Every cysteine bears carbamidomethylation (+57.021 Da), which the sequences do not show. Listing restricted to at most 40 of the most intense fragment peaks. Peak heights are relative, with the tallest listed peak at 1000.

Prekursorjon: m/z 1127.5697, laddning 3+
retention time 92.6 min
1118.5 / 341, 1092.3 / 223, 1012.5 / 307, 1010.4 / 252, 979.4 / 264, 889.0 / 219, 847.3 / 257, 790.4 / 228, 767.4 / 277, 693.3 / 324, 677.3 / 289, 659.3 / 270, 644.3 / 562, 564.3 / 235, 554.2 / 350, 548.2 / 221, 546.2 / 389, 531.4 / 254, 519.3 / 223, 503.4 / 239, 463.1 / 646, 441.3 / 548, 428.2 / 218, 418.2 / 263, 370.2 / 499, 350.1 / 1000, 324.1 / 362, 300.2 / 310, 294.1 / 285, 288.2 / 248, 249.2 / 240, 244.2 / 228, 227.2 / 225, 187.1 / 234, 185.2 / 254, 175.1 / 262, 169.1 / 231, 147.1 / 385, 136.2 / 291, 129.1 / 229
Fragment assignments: 147.1: y1, 294.1: y2, 693.3: y6, 1012.5: y9, 350.1: b3, 463.1: b4, 677.3: b6, 790.4: b7, 129.1: y1-H2O, 659.3: b6-H2O, 548.2: a5
Interpretation: YGELLTLPNADRVNPDNPIYLTM[Oxidation]AGNEVFK
Confidence: highly likely, 90%
Modifications: oxidation on M23; Molecular formula: C151H234N38O48S; Precursor error: +3.4 ppm; Bond coverage: 8 of 29; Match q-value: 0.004; Order not fixed by the main ion series: Y1-E3, L5-T6, P8-L21, T22-A24, G25-V28

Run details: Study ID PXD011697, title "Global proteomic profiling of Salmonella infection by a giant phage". The sample under study is from Salmonella phage SPN3US. Experimental condition: material: cells; medium: M9CA medium with glucose. Digestion was done with trypsin. Measured on Orbitrap Fusion Lumos. Fragment tolerance: 0.5 m/z.